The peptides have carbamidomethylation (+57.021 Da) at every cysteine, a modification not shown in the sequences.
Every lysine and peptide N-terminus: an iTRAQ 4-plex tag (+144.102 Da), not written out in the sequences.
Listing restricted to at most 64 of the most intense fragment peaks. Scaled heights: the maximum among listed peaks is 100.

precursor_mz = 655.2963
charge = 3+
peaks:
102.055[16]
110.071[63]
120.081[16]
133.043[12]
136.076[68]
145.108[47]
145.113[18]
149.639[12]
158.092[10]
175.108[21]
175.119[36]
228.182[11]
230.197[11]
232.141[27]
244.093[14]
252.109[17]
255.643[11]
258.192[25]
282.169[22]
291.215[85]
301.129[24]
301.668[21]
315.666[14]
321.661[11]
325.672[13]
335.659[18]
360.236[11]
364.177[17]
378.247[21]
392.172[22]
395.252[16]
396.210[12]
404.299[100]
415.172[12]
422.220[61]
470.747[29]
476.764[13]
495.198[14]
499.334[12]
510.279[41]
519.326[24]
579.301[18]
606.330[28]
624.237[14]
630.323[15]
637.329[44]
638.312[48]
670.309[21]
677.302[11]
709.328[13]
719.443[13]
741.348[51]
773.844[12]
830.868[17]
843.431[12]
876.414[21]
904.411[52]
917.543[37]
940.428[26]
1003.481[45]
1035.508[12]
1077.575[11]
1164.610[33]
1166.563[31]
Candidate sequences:
* HIDCAYVYHNENEVG - 99%
Cleavages seen: 11 of 14 | Source protein: Aldo-keto reductase family 1 member B7 (Akr1b7, P21300) | Observed mass: 1962.867 Da
Annotation:
102.055  imm. E
110.071  imm. H
133.043  imm. C(cam)
136.076  imm. Y
145.108  intact tag
175.108  y2
255.643  b3++
282.169  b1
335.659  b4++
395.252  b2
415.172  internal-YHN
495.198  internal-HNEN
510.279  b3
670.309  b4
709.328  b10++
741.348  b5
773.844  b11++
830.868  b12++
876.414  a6
904.411  b6
1003.481  b7

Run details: Sample species: Mus musculus. The protease used was trypsin. MS used: Q Exactive.